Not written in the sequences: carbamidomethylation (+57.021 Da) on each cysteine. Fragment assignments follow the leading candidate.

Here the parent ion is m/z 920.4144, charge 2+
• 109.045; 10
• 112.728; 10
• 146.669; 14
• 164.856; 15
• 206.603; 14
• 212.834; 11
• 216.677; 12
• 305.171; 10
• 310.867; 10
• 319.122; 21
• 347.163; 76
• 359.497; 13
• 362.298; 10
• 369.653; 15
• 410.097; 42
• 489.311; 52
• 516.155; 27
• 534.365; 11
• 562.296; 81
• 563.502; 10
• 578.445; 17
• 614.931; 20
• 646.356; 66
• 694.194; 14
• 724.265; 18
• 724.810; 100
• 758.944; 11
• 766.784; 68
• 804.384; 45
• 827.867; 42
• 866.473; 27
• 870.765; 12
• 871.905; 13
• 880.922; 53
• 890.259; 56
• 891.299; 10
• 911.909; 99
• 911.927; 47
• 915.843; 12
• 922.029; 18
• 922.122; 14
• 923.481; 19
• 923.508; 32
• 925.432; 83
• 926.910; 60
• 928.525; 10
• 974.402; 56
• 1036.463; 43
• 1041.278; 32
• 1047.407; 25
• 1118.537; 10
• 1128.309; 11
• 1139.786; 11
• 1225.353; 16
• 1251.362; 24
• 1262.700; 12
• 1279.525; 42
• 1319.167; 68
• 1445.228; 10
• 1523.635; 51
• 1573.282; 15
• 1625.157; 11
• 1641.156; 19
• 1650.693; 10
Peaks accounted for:
* 911.91 = precursor-NH3^2+
* 646.36 = b5
* 1523.64 = b11
* 804.38 = y7
* 1036.46 = b7
* 1279.53 = b9
* 1047.41 = y8
Best match: KFLQEFY(+79.97)QDDELGK, very likely, 90%
Chemical formula: C81H119N18O29P | Share of listed intensity explained: 19% | Bonds covered: 5 of 13 | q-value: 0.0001 | Species: Homo sapiens | Precursor neutral mass: 1838.814 Da | Residues the ladder does not order: K1-E5, Q8-D9, D10-E11, L12-K14

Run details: The biological material was derived from Homo sapiens. Recorded for this sample: strain: HEK293T; material: cell lysate; extract: TiO2 phosphopeptide enrichment. The proteins underwent trypsin digestion.